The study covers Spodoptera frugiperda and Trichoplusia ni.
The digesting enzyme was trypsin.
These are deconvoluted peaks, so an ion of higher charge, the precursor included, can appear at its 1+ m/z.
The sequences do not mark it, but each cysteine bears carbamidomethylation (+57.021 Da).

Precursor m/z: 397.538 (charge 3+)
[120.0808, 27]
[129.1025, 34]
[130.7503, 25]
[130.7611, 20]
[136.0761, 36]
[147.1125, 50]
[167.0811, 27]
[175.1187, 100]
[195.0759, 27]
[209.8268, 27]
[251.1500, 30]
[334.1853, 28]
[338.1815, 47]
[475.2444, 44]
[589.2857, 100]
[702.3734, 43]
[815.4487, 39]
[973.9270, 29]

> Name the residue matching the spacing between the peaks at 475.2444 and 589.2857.
The gap comes to 114.0413. The residue that fits is asparagine (N), residue mass 114.0429.

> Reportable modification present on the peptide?
Yes. To report: oxidation on M3.

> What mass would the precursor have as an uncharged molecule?
Computed: 1189.592 Da. Method: (m/z − 1.00728) × 3.

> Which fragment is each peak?
136.08 [imm(Y)]; 175.12 [y1]; 338.18 [y2]; 475.24 [y3]; 589.29 [y4]; 702.37 [y5]; 815.45 [y6]

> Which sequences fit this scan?
VEM(+15.99)LLNHYR
Posterior probability: 0.99

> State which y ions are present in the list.
y1, y2, y3, y4, y5 and y6.

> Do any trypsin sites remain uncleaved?
Zero missed sites.

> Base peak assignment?
m/z 175.1187 represents y1, namely the last residue (R), charge 1+.